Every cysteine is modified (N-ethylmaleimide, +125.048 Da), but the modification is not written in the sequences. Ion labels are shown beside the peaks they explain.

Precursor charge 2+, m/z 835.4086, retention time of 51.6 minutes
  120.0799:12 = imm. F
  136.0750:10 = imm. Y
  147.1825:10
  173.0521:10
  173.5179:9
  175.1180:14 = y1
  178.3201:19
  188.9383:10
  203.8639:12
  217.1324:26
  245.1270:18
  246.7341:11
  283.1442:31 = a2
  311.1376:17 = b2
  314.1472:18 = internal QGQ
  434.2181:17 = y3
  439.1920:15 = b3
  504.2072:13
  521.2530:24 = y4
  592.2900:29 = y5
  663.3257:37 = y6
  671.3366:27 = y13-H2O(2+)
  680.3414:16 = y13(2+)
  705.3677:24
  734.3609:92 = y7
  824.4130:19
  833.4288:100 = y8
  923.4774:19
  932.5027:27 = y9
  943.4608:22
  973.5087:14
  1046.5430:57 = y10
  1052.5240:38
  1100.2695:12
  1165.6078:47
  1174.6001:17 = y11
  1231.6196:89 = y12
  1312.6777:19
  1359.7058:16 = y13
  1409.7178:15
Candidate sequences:
- YFQGQNVVAAASMQR, 99%
Modifications: none
Molecular formula: C72H112N22O22S
Error: -0.9 ppm
Explained intensity: 64%
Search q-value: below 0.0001
Precursor neutral mass: 1668.803 Da
Order not fixed by the main ion series: Y1-F2, M13-Q14

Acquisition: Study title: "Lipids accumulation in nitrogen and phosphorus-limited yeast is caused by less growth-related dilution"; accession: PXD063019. The study's record names Yarrowia lipolytica and Rhodotorula toruloides. Recorded for this sample: strain: IFO0880; material: cells; method: label-free data-dependent acquisition, Orbitrap Fusion Lumos. Digestion protease: trypsin. Fragmentation used: HCD.